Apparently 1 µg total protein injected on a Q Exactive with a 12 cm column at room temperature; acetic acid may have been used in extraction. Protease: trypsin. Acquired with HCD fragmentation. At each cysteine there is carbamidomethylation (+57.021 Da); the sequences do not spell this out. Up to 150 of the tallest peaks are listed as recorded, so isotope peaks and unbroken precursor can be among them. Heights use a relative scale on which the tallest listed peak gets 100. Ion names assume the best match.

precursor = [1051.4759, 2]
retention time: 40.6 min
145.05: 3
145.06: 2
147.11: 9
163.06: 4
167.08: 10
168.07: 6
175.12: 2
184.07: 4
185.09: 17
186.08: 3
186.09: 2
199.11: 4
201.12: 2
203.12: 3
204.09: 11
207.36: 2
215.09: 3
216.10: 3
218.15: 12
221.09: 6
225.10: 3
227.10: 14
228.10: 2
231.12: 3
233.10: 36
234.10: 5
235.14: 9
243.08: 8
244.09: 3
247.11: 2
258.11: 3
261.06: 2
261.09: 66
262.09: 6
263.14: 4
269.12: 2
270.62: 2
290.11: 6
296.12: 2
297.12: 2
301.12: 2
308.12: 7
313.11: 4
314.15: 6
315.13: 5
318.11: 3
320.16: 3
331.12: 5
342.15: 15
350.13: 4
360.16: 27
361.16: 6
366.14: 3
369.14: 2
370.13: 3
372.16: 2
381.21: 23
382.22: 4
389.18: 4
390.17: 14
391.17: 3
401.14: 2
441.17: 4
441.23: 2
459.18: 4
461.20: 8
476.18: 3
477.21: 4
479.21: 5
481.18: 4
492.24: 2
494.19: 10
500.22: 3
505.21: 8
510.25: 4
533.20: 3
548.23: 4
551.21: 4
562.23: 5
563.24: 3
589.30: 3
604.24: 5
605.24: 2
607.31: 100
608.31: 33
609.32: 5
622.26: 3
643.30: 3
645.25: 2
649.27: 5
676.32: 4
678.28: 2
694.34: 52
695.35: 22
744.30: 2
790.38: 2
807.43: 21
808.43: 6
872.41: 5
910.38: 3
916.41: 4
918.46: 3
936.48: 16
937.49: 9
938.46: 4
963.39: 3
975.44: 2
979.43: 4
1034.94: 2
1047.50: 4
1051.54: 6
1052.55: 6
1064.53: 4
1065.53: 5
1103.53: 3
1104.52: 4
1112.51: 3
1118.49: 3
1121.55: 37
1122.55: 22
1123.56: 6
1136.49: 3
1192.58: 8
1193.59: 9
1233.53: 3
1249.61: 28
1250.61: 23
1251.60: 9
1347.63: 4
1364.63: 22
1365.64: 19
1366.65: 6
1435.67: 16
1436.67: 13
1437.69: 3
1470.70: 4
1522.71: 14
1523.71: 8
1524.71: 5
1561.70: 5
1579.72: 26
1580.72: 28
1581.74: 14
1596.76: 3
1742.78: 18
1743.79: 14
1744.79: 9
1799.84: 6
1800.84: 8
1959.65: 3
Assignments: 147.11: y(1), 218.15: y(2), 381.21: y(3), 510.25: y(4), 607.31: y(5), 694.34: y(6), 807.43: y(7), 1064.53: y(9), 1121.55: y(10), 1192.58: y(11), 1249.61: y(12), 1364.63: y(13), 1435.67: y(14), 1522.71: y(15), 1579.72: y(16), 1742.78: y(17), 261.09: b(2), 360.16: b(3), 201.12: y(2)-NH3, 492.24: y(4)-H2O, 589.30: y(5)-H2O, 676.32: y(6)-H2O, 918.46: y(8)-H2O, 1047.50: y(9)-NH3, 1103.53: y(10)-H2O, 1104.52: y(10)-NH3, 243.08: b(2)-H2O, 342.15: b(3)-H2O, 505.21: b(4)-H2O, 562.23: b(5)-H2O, 649.27: b(6)-H2O, 963.39: b(10)-H2O, 233.10: a(2), 145.06: GS internal, 167.08: SP-H2O internal, 185.09: SP internal, 199.11: PE-CO internal, 203.12: MV-CO internal, 216.10: GSA internal, 221.09: YG internal, 227.10: PE internal, 231.12: MV internal, 235.14: VY-CO internal, 244.09: ADG internal, 258.11: QE internal, 263.14: VY internal, 290.11: YGS-H2O internal, 297.12: GQE-H2O internal, 301.12: DGAG internal, 308.12: YGS internal, 315.13: GQE internal, 320.16: VYG internal, 331.12: GSAD internal, 372.16: PEY-H2O internal, 390.17: PEY internal, 461.20: PEYA internal, 228.10: PE internal isotope, 234.10: a(2) isotope, 262.09: b(2) isotope, 382.22: y(3) isotope, 391.17: PEY internal isotope, 563.24: b(5)-H2O isotope, 608.31: y(5) isotope, 609.32: y(5) 2nd isotope, 695.35: y(6) isotope, 808.43: y(7) isotope, 1065.53: y(9) isotope, 1122.55: y(10) isotope, 1123.56: y(10) 2nd isotope, 1193.59: y(11) isotope, 1250.61: y(12) isotope, 1365.64: y(13) isotope, 1366.65: y(13) 2nd isotope, 1436.67: y(14) isotope, 1523.71: y(15) isotope, 1524.71: y(15) 2nd isotope, 1580.72: y(16) isotope, 1581.74: y(16) 2nd isotope, 1743.79: y(17) isotope, 1744.79: y(17) 2nd isotope
Candidate: EMVYGSADGAGQELSPEYAK
Match confidence: 0.99
Other candidates: n/a
Modified residues: none
Calculated mass: 2100.9310 Da
Intensity explained: 78%
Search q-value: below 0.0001
Neutral mass: 2100.937 Da